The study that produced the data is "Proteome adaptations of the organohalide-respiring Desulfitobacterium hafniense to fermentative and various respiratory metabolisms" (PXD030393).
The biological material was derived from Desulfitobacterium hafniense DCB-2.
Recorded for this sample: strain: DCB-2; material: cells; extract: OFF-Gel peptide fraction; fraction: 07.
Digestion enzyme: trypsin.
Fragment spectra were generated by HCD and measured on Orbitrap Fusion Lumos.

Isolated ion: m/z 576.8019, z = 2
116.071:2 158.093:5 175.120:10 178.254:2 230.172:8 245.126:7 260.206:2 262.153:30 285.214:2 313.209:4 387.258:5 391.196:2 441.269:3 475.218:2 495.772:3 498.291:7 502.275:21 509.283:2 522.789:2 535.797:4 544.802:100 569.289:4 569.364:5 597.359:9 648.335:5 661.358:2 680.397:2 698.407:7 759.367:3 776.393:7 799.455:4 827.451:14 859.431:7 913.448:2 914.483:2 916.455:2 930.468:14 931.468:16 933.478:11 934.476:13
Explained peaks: 175.12 y1 | 262.15 y2 | 391.20 y3 | 648.34 y6 | 776.39 y7 | 661.36 b4 | 158.09 y1-17 | 245.13 y2-17 | 475.22 y4-17 | 759.37 y7-17 | 441.27 b2-64 | 498.29 b3-64 | 597.36 b4-64 | 698.41 b5-64 | 827.45 b6-64 | 914.48 b7-64 | 544.80 prec-64^2 | 230.17 cleaved tag
Proposed peptide: (tmt)-M(ox)QGVTESR (confidence 99%)
Calculated monoisotopic mass: 1151.5808 Da | Error: +7.4 ppm | Backbone bonds with an ion: 6 of 7 | Neutral mass: 1151.589 Da